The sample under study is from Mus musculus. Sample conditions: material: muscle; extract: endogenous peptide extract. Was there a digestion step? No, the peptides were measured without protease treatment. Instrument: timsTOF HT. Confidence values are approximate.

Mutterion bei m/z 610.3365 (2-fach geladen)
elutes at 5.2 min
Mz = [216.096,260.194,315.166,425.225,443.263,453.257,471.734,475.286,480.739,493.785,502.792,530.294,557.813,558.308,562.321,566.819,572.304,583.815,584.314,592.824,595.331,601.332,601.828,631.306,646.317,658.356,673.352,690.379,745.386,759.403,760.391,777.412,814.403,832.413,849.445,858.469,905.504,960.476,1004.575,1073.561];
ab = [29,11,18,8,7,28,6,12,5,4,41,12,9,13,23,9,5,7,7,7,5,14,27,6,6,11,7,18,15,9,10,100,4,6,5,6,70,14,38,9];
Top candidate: SQVKSQSSQLK
Match probability: 99%
Next best: none
Modified residues: none
Theoretical neutral mass: 1218.6568 Da
Mass error: +1.3 ppm
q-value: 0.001
Observed mass: 1218.658 Da
Residues whose order the peaks leave open: none
Fragment assignments: 216.096 b2+, 260.194 y2+, 315.166 b3+, 443.263 b4+, 453.257 y8++, 471.734 b9-H2O++, 475.286 y4+, 480.739 b9++, 493.785 y9-H2O++, 502.792 y9++, 530.294 b5+, 557.813 y10-H2O++, 558.308 y10-NH3++, 562.321 y5+, 566.819 y10++, 601.332 precursor-H2O++, 601.828 precursor-NH3++, 658.356 b6+, 673.352 y6-NH3+, 690.379 y6+, 745.386 b7+, 759.403 y7-H2O+, 760.391 y7-NH3+, 777.412 y7+, 814.403 b8-H2O+, 832.413 b8+, 905.504 y8+, 960.476 b9+, 1004.575 y9+, 1073.561 b10+